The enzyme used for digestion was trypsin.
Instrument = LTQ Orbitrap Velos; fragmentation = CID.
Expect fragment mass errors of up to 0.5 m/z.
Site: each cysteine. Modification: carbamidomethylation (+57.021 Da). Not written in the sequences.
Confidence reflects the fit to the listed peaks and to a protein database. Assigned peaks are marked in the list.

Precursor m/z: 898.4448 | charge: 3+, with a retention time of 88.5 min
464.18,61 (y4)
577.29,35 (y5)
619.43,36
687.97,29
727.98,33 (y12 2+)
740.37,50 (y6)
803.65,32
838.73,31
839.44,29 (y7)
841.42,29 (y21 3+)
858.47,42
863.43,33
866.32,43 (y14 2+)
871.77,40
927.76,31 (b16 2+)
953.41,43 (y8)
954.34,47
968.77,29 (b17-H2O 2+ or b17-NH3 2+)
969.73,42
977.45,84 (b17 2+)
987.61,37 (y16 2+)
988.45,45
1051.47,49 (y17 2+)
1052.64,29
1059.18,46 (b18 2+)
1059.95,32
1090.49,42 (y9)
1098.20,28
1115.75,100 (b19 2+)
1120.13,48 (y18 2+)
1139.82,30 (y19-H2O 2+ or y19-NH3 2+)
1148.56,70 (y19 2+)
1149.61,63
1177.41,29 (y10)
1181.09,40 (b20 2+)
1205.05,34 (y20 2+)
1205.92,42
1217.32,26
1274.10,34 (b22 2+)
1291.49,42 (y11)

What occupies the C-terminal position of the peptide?
K, lysine.

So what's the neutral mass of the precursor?
The m/z less the proton mass (1.00728), all multiplied by 3, is 2692.313 Da.

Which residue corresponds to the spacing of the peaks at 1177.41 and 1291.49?
The spacing of 114.08 matches asparagine (N), whose residue mass is 114.04.

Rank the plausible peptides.
GNILGHKLEYNYNSHNVYIMADK [0.99]

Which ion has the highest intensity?
Peak m/z 1115.75 -> b19 2+: the first 19 residues (GNILGHKLEYNYNSHNVYI), charge 2+.

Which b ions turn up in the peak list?
b16, b17, b18, b19, b20 and b22.

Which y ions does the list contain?
y4, y5, y6, y7, y8, y9, y10, y11, y12, y14, y16, y17, y18, y19, y20 and y21.

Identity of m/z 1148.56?
The annotation at m/z 1148.56 is y19 2+, which stands for the last 19 residues (GHKLEYNYNSHNVYIMADK), charge 2+.